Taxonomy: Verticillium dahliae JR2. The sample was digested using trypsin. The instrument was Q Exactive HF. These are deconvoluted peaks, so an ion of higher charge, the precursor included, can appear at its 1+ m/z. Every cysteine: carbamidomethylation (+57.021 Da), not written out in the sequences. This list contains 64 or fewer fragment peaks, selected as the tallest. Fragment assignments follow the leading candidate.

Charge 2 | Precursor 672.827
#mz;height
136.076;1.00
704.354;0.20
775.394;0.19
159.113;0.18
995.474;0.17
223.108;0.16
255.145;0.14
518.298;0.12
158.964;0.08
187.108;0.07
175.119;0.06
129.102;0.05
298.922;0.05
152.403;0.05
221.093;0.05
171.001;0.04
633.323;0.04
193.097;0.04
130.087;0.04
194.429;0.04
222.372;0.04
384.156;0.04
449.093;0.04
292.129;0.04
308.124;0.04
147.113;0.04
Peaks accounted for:
136.076 → imm(Y)
704.354 → y7
775.394 → y8
159.113 → a2
995.474 → y10
518.298 → y5
187.108 → b2
129.102 → y1-H2O
221.093 → YG internal
633.323 → y6
193.097 → YG-CO internal
130.087 → y1-NH3
384.156 → YGY internal
292.129 → GYA internal
308.124 → SYG internal
147.113 → y1
Candidates:
#1 VSYGYAADGNSIK [high]
Modified residues: none; Formula: C59H89N15O21; Matched intensity: 77%; Backbone bonds with an ion: 7 of 12; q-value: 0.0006; Taxon: Verticillium dahliae; Measured neutral mass: 1343.639 Da; Stretches of unproven order: V1-S2, G4-Y5, G9-I12